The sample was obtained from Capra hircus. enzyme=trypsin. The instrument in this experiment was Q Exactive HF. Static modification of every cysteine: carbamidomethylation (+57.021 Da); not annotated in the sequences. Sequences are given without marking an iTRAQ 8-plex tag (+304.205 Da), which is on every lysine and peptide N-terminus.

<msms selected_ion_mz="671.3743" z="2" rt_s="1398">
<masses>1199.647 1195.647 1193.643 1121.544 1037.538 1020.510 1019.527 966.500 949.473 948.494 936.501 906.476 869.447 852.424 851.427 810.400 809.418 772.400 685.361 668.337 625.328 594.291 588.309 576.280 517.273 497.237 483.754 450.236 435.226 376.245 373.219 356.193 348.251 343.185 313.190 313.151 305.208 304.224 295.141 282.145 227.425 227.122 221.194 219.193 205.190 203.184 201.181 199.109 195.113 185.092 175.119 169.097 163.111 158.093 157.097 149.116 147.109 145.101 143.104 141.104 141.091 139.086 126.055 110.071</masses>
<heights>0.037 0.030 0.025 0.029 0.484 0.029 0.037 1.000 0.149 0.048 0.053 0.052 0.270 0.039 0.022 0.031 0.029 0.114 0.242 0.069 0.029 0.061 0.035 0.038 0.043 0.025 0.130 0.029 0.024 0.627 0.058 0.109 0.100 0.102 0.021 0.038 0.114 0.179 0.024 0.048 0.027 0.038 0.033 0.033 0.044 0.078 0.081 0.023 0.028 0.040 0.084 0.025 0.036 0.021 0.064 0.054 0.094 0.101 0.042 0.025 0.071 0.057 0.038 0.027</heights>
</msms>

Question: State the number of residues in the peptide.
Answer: Length: 11 residues.

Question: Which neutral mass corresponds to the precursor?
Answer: 1340.734 Da, calculated as (m/z − 1.00728) × 2.

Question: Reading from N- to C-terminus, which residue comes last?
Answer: Arginine, written R.

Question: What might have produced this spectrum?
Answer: APPSPAGSPTR
Conf.: 0.99

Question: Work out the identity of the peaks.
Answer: 157.097 = internal PS-CO, 158.093 = y1-NH3, 169.097 = internal PA, 175.119 = y1, 185.092 = internal PS, 195.113 = internal PP, 199.109 = internal PT, 282.145 = internal PPS, 313.151 = internal SPAG, 343.185 = y7^2+, 348.251 = a1, 356.193 = y3-NH3, 373.219 = y3, 376.245 = b1, 435.226 = y9^2+, 450.236 = internal PPSPA, 483.754 = y10^2+, 497.237 = internal PSPAGS, 517.273 = y5, 588.309 = y6, 668.337 = y7-NH3, 685.361 = y7, 772.400 = y8, 852.424 = y9-NH3, 869.447 = y9, 948.494 = y10-H2O, 949.473 = y10-NH3, 966.500 = y10